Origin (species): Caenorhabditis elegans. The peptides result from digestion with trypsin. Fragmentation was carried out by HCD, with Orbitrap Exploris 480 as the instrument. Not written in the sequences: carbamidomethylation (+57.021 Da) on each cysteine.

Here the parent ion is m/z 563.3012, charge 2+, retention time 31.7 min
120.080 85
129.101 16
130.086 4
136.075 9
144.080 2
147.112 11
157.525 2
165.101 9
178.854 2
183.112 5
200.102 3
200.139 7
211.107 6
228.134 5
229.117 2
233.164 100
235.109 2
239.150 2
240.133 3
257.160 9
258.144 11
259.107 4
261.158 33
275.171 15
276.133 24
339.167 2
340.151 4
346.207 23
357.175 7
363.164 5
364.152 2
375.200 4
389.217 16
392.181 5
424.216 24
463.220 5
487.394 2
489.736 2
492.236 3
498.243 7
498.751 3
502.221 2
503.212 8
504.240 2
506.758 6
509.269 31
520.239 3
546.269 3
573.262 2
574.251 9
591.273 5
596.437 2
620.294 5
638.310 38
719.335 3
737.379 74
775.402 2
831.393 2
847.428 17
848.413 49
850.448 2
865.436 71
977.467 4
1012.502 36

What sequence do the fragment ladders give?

A neutral mass of 1124.588 Da follows from the precursor at m/z 563.3012 with charge 2+.

From the C-terminus, the y series, with water plus one proton (19.018) as its origin:
y1 147.112: +128.094 = K
y2 275.171: +128.059 = Q
y3 346.207: +71.036 = A
y4 509.269: +163.062 = Y
y5 638.310: +129.041 = E
y6 737.379: +99.069 = V
y7 865.436: +128.057 = Q
y8 1012.502: +147.066 = F
Spacing between the final y ion and MH+: 113.09 = L/I

b series from the N-terminal end, starting value H+ (1.007):
b2 261.158: +260.151 = a mass that would fit F + L/I
b3 389.217: +128.059 = Q

The matching peptide is IFQVEYAQK; 1124.587 Da is its calculated mass. Note that the steps do not separate L from I.

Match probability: 99%
Identified fragments:
- y1, 147.11
- y2, 275.17
- y3, 346.21
- y4, 509.27
- y5, 638.31
- y6, 737.38
- y7, 865.44
- y8, 1012.50
- y8 2+, 506.76
- b2, 261.16
- b3, 389.22
- y1-H2O, 129.10
- y1-NH3, 130.09
- y2-H2O, 257.16
- y2-NH3, 258.14
- y7-H2O, 847.43
- y7-NH3, 848.41
- y7-H2O 2+, 424.22
- y8-NH3 2+, 498.24
- a2, 233.16
- AQ internal, 200.10
- QV-CO internal, 200.14
- VE-H2O internal, 211.11
- QV internal, 228.13
- VE internal, 229.12
- FQ internal, 276.13
- QVE-H2O internal, 339.17
- QVE internal, 357.18
- YAQ internal, 363.16
- FQV internal, 375.20
- VEY internal, 392.18
- VEYA internal, 463.22
- FQVE internal, 504.24
- QVEY internal, 520.24
- F immonium, 120.08
- Y immonium, 136.08